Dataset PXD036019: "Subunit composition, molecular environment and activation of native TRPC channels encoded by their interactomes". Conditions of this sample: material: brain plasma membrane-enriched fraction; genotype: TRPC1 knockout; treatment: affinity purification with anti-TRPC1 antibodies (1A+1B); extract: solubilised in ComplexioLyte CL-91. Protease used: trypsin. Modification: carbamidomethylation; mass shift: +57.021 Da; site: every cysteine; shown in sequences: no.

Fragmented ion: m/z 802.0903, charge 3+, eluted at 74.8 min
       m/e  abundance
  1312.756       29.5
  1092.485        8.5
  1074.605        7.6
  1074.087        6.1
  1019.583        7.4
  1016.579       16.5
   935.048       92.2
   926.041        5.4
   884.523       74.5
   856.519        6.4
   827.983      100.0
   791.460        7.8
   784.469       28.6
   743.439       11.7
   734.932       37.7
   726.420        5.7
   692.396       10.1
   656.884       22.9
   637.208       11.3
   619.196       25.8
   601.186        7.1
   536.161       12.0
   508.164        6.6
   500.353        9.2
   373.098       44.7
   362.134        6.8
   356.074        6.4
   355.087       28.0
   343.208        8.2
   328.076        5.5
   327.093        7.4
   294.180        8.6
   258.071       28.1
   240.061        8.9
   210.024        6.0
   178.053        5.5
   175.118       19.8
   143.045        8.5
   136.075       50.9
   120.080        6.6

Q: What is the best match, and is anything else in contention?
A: [+27.9949]-NDDYTLSVRPPVYLNEVILR
Conf.: high, 85%

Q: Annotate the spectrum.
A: y1 175.12; y4 500.35; y6 743.44; y7 856.52; y8 1019.58; y11 1312.76; y11^2+ 656.88; y12^2+ 734.93; y13^2+ 784.47; y14^2+ 827.98; y15^2+ 884.52; y16^2+ 935.05; y17^2+ 1016.58; y18^2+ 1074.09; b1 143.05; b2 258.07; b3 373.10; b4 536.16; b5 637.21; b9 1092.49; y16-H2O^2+ 926.04; b2-H2O 240.06; b3-H2O 355.09; b3-NH3 356.07; b5-H2O 619.20; a4 508.16; PPV internal 294.18; SVR internal 343.21; imm Y 136.08; y18^2+ 13C 1074.61

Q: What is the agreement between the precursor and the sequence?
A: Against the calculated m/z of 802.0884, the error is +2.3 ppm.

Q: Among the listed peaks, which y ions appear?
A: y1, y4, y6, y7, y8, y11, y12, y13, y14, y15, y16, y17 and y18.

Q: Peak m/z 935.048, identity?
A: You are looking at y16^2+ at m/z 935.048, which corresponds to the last 16 residues (TLSVRPPVYLNEVILR), charge 2+.

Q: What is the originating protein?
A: Glutamate receptor ionotropic, delta-2 (Grid2, Q61625, Mus musculus), residues 139 to 158 (not unique: other genes encoding it, 1).